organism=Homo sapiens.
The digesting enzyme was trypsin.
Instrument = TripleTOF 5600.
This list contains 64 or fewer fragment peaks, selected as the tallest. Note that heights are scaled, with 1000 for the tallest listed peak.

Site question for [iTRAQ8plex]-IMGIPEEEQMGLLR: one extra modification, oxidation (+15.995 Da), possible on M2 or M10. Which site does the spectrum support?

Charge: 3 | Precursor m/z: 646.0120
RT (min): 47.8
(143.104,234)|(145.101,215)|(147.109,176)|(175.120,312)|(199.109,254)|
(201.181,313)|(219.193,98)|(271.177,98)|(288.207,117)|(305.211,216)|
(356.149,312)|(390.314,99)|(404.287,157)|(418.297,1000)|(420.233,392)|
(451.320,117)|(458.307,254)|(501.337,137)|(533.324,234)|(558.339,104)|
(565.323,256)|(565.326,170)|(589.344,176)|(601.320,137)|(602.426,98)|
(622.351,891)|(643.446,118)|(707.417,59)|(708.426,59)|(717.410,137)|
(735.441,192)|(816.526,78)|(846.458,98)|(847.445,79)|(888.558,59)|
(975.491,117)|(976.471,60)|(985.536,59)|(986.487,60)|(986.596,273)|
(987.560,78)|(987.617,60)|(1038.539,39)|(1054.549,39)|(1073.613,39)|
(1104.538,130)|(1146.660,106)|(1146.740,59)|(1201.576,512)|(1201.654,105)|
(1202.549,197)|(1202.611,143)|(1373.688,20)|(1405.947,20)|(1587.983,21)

Fits M2, not M10: b3 at 622.351, b4 at 735.441 and y10 at 1201.576. Site: M2. Peptide: [iTRAQ8plex]-IM[Oxidation]GIPEEEQMGLLR.

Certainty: 99%
Labelled peaks: y1 at 175.120, y2 at 288.207, y4 at 458.307, y5 at 589.344, y6 at 717.410, y7 at 846.458, y8 at 975.491, y9 at 1104.538, y10 at 1201.576, b1 at 418.297, b2 at 565.326, b3 at 622.351, b4 at 735.441, y2-NH3 at 271.177, b2-CH4SO at 501.337, cleaved tag at 305.211